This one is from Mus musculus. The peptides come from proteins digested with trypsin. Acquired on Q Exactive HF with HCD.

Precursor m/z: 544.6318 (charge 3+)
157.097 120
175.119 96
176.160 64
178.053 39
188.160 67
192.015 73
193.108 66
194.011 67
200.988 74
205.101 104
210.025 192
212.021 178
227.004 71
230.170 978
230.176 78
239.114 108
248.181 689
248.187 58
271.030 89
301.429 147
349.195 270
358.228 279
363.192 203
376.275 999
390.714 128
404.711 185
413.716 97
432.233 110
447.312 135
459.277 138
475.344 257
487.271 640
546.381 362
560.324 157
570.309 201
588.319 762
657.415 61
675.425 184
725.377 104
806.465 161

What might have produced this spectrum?
1) [+229.1629]-QETHTMEAVK[+229.1629] (99%)

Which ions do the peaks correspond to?
230.170 cleaved tag; 239.114 int(TH); 358.228 b1; 363.192 b4++; 376.275 y1; 404.711 b5-H2O++; 413.716 b5++; 459.277 a2; 475.344 y2; 487.271 b2; 546.381 y3; 560.324 a3; 570.309 b3-H2O; 588.319 b3; 657.415 y4-H2O; 675.425 y4; 725.377 b4; 806.465 y5

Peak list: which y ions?
y1, y2, y3, y4 and y5.

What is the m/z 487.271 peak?
The peak at m/z 487.271 comes from b2, that is, the first 2 residues (QE), charge 1+.

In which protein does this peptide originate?
Phenylalanine--tRNA ligase, mitochondrial (Fars2, Q99M01), residues 228 to 237.

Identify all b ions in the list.
b1, b2, b3, b4 and b5.